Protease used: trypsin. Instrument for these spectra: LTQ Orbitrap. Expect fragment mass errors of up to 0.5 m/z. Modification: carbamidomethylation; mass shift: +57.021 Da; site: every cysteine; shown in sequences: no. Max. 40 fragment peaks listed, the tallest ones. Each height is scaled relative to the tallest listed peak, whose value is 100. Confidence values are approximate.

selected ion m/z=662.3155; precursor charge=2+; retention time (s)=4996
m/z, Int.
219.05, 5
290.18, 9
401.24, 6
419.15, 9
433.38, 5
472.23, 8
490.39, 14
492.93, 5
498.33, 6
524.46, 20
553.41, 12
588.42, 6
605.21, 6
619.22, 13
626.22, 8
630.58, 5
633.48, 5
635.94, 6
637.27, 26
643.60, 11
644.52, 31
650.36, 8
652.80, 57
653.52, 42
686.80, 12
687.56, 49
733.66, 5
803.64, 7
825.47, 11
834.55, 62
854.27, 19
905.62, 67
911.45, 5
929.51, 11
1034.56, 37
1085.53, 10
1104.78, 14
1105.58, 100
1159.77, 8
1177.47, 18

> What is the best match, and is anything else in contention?
SMAEAFYEELK[Label:13C(6)]
Estimated probability: 99%

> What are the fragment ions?
b2 219.05
b3 290.18
b4-H2O 401.24
b4 419.15
b5-H2O 472.23
b5 490.39
y4 524.46
y9^2 553.41
b6-H2O or y10^2 619.22
b6 637.27
precursor-H2O^2 653.52
y5 687.56
y6 834.55
y7 905.62
b8-H2O 911.45
b8 929.51
y8 1034.56
y9 1105.58

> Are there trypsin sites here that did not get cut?
Zero missed sites.

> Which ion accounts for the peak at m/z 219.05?
The annotation at m/z 219.05 is b2, which stands for the first 2 residues (SM), charge 1+.

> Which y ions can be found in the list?
y4, y5, y6, y7, y8 and y9.

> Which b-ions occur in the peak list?
b2, b3, b4, b5, b6 and b8.